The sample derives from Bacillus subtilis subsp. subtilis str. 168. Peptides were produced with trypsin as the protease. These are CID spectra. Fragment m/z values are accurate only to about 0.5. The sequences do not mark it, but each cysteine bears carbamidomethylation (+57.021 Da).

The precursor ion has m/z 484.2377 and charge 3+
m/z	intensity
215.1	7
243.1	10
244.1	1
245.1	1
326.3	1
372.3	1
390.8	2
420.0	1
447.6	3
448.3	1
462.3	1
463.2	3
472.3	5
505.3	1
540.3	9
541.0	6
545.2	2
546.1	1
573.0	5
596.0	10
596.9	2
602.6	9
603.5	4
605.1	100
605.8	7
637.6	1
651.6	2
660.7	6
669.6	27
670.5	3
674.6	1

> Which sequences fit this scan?
1. LEEWIEM(ox)SNRK [99%]

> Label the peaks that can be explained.
* 215.1 = a2
* 243.1 = b2
* 390.8 = y6^2
* 447.6 = y7^2
* 540.3 = y8^2 or b4-18
* 596.0 = y9-18^2
* 605.1 = y9^2
* 669.6 = y10^2